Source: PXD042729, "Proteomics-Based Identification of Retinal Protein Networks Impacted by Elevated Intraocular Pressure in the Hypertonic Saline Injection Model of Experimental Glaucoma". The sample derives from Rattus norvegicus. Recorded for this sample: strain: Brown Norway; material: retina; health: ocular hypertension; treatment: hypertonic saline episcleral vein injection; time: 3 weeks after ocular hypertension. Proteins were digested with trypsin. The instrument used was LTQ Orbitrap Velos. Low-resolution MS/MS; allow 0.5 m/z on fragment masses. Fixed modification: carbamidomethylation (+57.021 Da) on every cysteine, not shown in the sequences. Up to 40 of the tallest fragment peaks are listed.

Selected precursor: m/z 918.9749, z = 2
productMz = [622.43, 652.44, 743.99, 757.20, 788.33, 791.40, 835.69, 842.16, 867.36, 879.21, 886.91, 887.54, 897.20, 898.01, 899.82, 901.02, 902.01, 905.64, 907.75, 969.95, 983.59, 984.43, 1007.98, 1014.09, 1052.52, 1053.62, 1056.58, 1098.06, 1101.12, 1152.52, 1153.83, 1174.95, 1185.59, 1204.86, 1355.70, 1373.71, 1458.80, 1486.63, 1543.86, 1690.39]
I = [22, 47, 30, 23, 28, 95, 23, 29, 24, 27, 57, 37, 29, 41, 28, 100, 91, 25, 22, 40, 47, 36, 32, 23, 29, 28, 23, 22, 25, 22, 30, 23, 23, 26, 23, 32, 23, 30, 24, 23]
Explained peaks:
791.40 → y14 2+
1373.71 → b12
1486.63 → b13
743.99 → b13 2+
1543.86 → b14
1355.70 → b12-H2O
1458.80 → a13
652.44 → y6 or b6
1056.58 → y9 or b9
1185.59 → y10 or b10
Ranking:
* VRPGELEQFESTIGFK, probability 99%
Modifications: none
Bonds covered: 4 of 15
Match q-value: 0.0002
Protein match: Erythrocyte membrane protein band 4.1-like 2 (Epb41l2, A0A0G2K162)
Protein positions: 454-469